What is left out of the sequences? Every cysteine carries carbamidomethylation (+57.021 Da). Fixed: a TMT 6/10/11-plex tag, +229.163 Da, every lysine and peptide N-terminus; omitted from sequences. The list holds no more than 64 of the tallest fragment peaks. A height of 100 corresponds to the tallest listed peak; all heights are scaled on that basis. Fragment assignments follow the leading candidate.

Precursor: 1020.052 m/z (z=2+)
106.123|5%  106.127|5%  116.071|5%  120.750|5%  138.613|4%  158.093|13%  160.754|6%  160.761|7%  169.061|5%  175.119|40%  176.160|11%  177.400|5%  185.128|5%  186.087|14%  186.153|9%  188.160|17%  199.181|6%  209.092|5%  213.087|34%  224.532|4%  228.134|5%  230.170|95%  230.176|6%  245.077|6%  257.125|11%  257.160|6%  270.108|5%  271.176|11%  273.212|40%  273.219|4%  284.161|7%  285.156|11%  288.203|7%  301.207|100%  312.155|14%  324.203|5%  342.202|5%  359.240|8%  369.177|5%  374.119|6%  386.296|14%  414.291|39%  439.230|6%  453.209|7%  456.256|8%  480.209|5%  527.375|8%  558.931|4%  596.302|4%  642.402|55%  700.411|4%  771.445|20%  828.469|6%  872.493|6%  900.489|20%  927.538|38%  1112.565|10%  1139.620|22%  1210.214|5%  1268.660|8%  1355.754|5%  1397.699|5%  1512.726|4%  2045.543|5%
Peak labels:
| m/z | ion |
|---|---|
| 158.093 | y1-NH3 |
| 175.119 | y1 |
| 185.128 | int AL |
| 186.087 | int AN |
| 213.087 | int PD |
| 228.134 | int VGA |
| 230.170 | cleaved tag |
| 245.077 | int DE |
| 257.125 | int ANA |
| 271.176 | y2-NH3 |
| 273.212 | a1 |
| 285.156 | int VAN |
| 288.203 | y2 |
| 301.207 | b1 |
| 312.155 | int PDV |
| 342.202 | int ILD |
| 359.240 | y3 |
| 369.177 | int PDVG |
| 374.119 | int DEE |
| 386.296 | a2 |
| 414.291 | b2 |
| 456.256 | y4-NH3 |
| 527.375 | b3 |
| 642.402 | b4 |
| 700.411 | y7 |
| 771.445 | b5 |
| 828.469 | y9 |
| 872.493 | a6 |
| 900.489 | b6 |
| 927.538 | y10 |
| 1112.565 | b8 |
| 1139.620 | y12 |
| 1268.660 | b10 |
| 1397.699 | y14 |
| 1512.726 | y15 |
Peptide: AILDEEPDVGAGVANALR 0.99
PTMs: only the fixed ones; Molecular formula: C85[13C]4H148N23[15N]O30; Calculated monoisotopic mass: 2038.0898 Da; Backbone bonds with an ion: 13 of 17; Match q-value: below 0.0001; Observed mass: 2038.089 Da; Residues the ladder does not order: P7-D8, G12-N15

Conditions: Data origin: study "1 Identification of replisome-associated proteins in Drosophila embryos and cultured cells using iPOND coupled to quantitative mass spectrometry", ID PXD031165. The sample was sourced from Drosophila melanogaster. Cleaved with trypsin. The data were collected using HCD fragmentation.